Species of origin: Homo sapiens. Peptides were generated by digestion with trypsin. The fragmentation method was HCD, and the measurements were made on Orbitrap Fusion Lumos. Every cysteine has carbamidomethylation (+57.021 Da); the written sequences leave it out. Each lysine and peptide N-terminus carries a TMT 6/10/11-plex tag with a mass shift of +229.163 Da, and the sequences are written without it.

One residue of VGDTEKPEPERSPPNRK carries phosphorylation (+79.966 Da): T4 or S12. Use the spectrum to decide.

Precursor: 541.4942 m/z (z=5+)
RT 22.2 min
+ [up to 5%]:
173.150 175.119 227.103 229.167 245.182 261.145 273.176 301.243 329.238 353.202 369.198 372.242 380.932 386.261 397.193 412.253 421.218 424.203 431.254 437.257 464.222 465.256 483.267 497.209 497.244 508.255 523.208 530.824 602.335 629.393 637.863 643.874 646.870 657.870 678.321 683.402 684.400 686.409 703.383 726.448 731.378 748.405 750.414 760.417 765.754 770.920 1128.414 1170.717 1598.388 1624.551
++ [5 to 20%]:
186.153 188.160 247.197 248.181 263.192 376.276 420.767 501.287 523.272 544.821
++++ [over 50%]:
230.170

Assigned site S12: VGDTEKPEPERS[+79.9663]PPNRK. b6 2+ at 544.821, b4 at 602.335 and b5 at 731.378: consistent with S12, not with T4.

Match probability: 99%
Identified fragments: 230.170: tag ion; 501.287: b3; 420.767: y5 2+; 544.821: b6 2+; 376.276: y1; 602.335: b4; 329.238: b1; 386.261: b2; 731.378: b5; 629.393: y3-NH3; 301.243: a1; 412.253: y5-NH3 2+; 657.870: b8 2+; 726.448: y4-NH3; 465.256: internal PPNR; 372.242: y4 2+; 703.383: a5; 770.920: b10 2+